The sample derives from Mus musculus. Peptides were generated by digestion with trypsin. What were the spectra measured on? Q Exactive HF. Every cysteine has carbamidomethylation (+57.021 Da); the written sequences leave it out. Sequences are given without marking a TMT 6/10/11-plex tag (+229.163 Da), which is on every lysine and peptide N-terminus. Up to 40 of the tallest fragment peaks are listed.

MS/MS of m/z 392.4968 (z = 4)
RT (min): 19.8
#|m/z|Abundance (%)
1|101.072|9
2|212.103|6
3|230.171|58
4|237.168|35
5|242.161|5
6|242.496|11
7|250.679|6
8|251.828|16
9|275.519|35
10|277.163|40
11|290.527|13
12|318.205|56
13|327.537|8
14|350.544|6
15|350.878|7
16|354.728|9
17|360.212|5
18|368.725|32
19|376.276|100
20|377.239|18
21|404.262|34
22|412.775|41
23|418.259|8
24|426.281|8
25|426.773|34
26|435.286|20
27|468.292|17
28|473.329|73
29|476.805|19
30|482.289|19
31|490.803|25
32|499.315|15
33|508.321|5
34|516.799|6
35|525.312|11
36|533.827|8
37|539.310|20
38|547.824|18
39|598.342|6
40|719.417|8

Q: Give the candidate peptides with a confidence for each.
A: RRPNVQNPK, probability 99%

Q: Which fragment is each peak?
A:
| m/z | ion |
|---|---|
| 376.276 | y(1)+ |
| 473.329 | y(2)+ |
| 230.171 | tag ion |
| 237.168 | y(2)++ |
| 426.773 | b(5)++ |
| 368.725 | b(4)-NH3++ |
| 490.803 | b(6)++ |
| 539.310 | b(7)-NH3++ |
| 482.289 | b(6)-NH3++ |
| 377.239 | b(4)++ |
| 547.824 | b(7)++ |
| 251.828 | b(4)+++ |
| 101.072 | imm. Q |
| 418.259 | b(5)-NH3++ |
| 327.537 | b(6)+++ |
| 212.103 | int PN |